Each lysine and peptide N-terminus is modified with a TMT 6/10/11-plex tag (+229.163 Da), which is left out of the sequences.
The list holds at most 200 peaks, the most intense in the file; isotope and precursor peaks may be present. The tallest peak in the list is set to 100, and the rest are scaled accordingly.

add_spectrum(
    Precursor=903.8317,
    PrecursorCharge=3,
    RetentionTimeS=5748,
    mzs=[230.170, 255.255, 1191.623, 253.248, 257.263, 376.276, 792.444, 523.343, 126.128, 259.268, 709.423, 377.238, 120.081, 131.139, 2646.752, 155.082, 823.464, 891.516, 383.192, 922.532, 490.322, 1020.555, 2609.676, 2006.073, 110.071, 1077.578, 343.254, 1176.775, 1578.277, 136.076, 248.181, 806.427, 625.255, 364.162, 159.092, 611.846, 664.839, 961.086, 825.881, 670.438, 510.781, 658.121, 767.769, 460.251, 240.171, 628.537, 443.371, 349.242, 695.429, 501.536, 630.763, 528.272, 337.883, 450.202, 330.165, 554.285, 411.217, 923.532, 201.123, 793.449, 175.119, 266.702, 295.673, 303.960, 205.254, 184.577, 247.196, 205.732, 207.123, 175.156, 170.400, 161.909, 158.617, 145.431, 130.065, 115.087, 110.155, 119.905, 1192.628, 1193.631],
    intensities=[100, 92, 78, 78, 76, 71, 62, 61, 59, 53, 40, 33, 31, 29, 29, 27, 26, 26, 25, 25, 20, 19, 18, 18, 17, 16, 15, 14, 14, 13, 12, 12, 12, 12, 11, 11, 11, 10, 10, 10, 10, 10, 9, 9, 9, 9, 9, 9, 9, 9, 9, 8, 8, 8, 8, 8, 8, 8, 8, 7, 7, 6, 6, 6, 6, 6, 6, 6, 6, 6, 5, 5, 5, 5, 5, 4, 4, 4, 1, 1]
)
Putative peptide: FLSTGGVEGNPGIDTIVNWFK
Confidence: very strong, 99%
Lower-ranked matches: none close
Precursor error: +5.7 ppm | Taxon: Pisum sativum | Observed mass: 2708.473 Da | Cleavage: one end was not made by the enzyme
Fragment annotation: 230.170 cleaved tag, 1191.623 b10, 376.276 y1, 792.444 b6, 523.343 y2, 126.128 reporter, 709.423 y3, 377.238 b1, 120.081 imm F, 131.139 reporter, 823.464 y4, 891.516 b7, 383.192 PGID internal, 922.532 y5, 490.322 b2, 1020.555 b8, 1077.578 b9, 159.092 imm W, 349.242 a1, 330.165 IDT internal, 923.532 y5+i, 793.449 b6+i, 1192.628 b10+i, 1193.631 b10+2i

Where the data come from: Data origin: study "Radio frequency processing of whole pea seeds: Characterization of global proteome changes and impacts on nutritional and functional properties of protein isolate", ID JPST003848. Sample origin: Lathyrus oleraceus subsp. oleraceus. Sample conditions: material: seed protein isolate. The proteins underwent trypsin digestion. The instrument in this experiment was Q Exactive.